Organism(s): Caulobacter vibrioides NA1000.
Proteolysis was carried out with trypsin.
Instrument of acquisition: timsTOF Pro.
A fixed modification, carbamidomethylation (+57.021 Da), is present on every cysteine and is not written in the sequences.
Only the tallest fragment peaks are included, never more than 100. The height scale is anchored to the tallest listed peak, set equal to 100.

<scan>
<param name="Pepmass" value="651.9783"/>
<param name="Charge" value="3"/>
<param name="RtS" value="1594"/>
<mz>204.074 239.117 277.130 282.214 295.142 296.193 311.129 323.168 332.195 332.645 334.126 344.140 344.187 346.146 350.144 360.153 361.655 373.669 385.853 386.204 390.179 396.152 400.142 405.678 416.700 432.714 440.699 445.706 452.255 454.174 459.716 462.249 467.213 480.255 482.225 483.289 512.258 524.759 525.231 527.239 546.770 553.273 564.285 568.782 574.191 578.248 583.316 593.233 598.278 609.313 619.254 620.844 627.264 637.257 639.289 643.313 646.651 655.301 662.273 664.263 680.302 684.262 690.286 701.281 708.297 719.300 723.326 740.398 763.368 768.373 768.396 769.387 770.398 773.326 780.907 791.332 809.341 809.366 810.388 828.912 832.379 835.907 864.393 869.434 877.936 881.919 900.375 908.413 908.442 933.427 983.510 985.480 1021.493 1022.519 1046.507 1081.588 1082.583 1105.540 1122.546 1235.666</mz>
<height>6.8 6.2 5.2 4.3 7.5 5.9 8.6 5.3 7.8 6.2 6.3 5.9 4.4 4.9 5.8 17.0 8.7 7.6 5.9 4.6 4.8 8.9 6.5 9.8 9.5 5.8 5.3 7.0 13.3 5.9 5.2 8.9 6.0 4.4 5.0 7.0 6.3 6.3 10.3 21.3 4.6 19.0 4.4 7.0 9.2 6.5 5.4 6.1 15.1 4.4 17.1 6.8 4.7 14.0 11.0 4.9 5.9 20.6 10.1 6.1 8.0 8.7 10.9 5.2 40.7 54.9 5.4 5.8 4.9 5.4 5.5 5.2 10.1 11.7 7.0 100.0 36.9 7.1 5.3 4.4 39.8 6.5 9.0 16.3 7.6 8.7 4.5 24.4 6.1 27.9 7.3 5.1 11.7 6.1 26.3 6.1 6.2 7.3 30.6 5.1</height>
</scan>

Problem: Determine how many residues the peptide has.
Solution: A total of 18 residues.

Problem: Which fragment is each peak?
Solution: a2 = 239.117 | y6(2+) = 360.153 | y3-CH4SO = 390.179 | b3 = 396.152 | y7(2+) = 416.700 | b9-H2O(2+) = 445.706 | y3 = 454.174 | y8(2+) = 467.213 | y4-CH4SO = 527.239 | y10-H2O(2+) = 564.285 | y5-CH4SO = 598.278 | b12-H2O(2+) = 609.313 | b6-H2O = 619.254 | b6 = 637.257 | y6-CH4SO = 655.301 | y5 = 662.273 | a7 = 680.302 | b7-H2O = 690.286 | b7 = 708.297 | y6 = 719.300 | b8-H2O = 791.332 | b8 = 809.341 | y7 = 832.379 | y16-NH3(2+) = 835.907 | y8-CH4SO = 869.434 | b9 = 908.413 | y8 = 933.427 | b10 = 1021.493 | y9 = 1046.507 | y10-CH4SO = 1081.588 | y10-CH4SO+i = 1082.583 | b11 = 1122.546

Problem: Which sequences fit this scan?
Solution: HEEPGSATVLTLGAHM[+15.9949]CK 99%

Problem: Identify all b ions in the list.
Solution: b3, b6, b7, b8, b9, b10 and b11.

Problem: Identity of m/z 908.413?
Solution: m/z 908.413 is b9: the first 9 residues (HEEPGSATV), charge 1+.